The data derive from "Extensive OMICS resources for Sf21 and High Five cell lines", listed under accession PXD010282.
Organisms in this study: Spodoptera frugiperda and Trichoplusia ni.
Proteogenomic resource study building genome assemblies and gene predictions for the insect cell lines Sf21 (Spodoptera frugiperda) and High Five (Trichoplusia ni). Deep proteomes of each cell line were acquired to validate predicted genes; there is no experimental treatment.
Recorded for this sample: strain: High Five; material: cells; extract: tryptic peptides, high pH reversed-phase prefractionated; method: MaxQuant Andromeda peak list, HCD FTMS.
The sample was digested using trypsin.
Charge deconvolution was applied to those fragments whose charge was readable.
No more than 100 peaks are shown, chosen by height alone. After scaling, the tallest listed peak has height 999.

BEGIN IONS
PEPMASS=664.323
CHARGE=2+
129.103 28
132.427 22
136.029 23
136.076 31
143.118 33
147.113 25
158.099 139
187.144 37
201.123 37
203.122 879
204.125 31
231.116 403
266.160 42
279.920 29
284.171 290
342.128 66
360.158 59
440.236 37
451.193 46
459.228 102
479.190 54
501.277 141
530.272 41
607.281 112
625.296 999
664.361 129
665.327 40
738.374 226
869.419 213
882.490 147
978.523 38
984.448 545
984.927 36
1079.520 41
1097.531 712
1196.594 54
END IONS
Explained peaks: 625.296 -> y5 | 203.122 -> a2 | 1097.531 -> y9 | 984.448 -> y8 | 231.116 -> b2 | 284.171 -> y2 | 738.374 -> y6 | 869.419 -> y7 | 607.281 -> y5-H2O | 459.228 -> b4 | 342.128 -> int PED | 360.158 -> int LDM | 479.190 -> int PEDH | 1196.594 -> y10 | 266.160 -> y2-H2O | 1079.520 -> y9-H2O | 204.125 -> a2 iso1 | 129.103 -> y1-H2O | 147.113 -> y1
First choice: MVLDMLPEDHK
How sure: 99%
Lower-ranked matches: none found
Calculated mass: 1326.6312 Da
Intensity explained: 83%
Cleavages seen: 8 of 10
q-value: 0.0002
Taxon: Trichoplusia ni
Order not shown by the fragments: P7-D9